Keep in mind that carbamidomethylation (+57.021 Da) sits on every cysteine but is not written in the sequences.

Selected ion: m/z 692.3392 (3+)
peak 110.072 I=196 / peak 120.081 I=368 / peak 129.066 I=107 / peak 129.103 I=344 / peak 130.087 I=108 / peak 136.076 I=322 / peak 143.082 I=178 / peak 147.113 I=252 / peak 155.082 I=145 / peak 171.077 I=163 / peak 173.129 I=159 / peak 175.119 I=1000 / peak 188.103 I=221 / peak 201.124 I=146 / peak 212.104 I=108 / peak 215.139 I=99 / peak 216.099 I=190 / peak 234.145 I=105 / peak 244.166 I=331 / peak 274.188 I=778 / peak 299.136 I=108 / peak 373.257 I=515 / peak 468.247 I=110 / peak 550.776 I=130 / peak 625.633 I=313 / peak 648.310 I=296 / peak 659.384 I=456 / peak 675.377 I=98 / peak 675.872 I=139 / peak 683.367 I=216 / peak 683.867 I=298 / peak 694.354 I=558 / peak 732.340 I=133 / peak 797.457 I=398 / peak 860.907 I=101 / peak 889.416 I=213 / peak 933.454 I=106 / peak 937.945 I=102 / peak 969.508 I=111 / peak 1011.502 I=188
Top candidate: LSPGGSLADAW[+15.9949]AHQEGTHPK
Match confidence: 35%
Next best: anything else (65%)
Observed mass: 2073.996 Da
What each peak is: 129.103 = y1-H2O, 244.166 = y2, 625.633 = y18(3+), 147.113 = y1, 683.367 = b8, 889.416 = y17(2+), 110.072 = imm H, 173.129 = a2, 201.124 = b2, 732.340 = y13(2+), 130.087 = y1-NH3, 299.136 = internal SPGG, 212.104 = internal PGG, 933.454 = y8, 937.945 = y18(2+), 860.907 = y16(2+)

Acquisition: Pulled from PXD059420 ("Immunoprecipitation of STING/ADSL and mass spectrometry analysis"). Species of origin: Homo sapiens. The study looks for proteins that interact with STING under hypoxia in a breast cancer cell line, using anti-Flag immunoprecipitation of Flag-STING followed by gel separation and LC-MS/MS. It also maps phosphorylation of purified ADSL by IKKβ in an in vitro kinase assay. Sample details: strain: BT-549; material: cells; genotype: Flag-STING expression; treatment: anti-Flag immunoprecipitation. Peptides were generated by digestion with trypsin. Data were collected with HCD fragmentation on LTQ Orbitrap Elite.